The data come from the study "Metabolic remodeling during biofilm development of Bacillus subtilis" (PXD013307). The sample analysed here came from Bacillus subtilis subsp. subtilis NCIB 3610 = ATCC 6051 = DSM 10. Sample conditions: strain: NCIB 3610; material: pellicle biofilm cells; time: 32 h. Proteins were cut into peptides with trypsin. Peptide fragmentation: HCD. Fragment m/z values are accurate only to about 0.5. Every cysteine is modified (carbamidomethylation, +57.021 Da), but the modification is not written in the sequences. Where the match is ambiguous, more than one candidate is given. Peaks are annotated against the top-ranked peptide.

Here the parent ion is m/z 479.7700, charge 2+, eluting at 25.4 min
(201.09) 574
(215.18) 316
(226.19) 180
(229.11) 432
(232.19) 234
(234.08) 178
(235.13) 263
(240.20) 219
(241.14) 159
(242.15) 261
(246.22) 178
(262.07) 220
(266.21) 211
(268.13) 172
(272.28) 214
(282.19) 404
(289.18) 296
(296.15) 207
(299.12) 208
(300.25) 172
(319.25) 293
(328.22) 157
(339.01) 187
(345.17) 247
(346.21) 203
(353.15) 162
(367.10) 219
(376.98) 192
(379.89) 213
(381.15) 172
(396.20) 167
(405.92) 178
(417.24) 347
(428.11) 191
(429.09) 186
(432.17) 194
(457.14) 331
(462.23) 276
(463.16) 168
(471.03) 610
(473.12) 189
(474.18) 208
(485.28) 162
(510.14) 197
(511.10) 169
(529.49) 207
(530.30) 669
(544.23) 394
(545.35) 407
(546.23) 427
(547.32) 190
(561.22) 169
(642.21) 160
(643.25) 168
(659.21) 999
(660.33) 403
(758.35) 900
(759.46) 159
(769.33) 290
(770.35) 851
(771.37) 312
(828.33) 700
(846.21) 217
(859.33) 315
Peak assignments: 232.19 [y2 +GR] | 289.18 [y3 +G] | 417.24 [y4 +Q] | 530.30 [y5 +L] | 659.21 [y6 +E] | 758.35 [y7 +V] | 379.89 [y7(2+)] | 859.33 [y8 +T] | 201.09 [b2 +VT] | 282.19 [b3-H2O] | 471.03 [prec-H2O(2+)] | 660.33 [y6 isotope] | 759.46 [y7 isotope]
Ranking:
  VTVELQGGR (0.99)
Elemental formula: C40H71N13O14
Matched intensity: 33%
From protein: Sporulation-killing factor biosynthesis protein SkfC (skfC, O31425)
Protein's organism: Bacillus subtilis
Neutral mass: 957.525 Da
Residues the ladder does not order: G8-R9